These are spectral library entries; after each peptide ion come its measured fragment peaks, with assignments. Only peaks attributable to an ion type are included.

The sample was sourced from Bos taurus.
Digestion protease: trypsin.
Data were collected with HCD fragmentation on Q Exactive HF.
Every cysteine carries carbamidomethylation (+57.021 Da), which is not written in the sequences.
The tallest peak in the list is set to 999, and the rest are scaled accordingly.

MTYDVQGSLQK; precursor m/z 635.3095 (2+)
1037.521 = 999 <y9>
205.100 = 738 <a2>
874.460 = 655 <y8>
233.095 = 648 <b2>
532.308 = 640 <y5>
660.366 = 518 <y6>
1138.580 = 356 <y10>
643.347 = 326 <y6-NH3>
147.113 = 275 <y1>
258.145 = 249 <y2-NH3>
626.307 = 218 <precursor-H2O++>
511.188 = 185 <b4>
Assignment confidence: almost certain

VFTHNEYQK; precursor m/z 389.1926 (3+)
409.694 = 999 <y6++>
147.113 = 918 <y1>
681.320 = 745 <y5>
460.219 = 730 <y7++>
533.752 = 467 <y8++>
219.149 = 399 <a2>
438.237 = 214 <y3>
258.145 = 129 <y2-NH3>
Assignment confidence: almost certain

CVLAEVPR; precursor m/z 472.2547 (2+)
232.111 = 999 <a2>
684.403 = 958 <y6>
571.318 = 423 <y5>
260.106 = 308 <b2>
500.281 = 239 <y4>
371.239 = 145 <y3>
255.146 = 139 <y2-NH3>
272.172 = 121 <y2>
373.191 = 89 <b3>
175.119 = 88 <y1>
783.475 = 67 <y7>
Assignment confidence: almost certain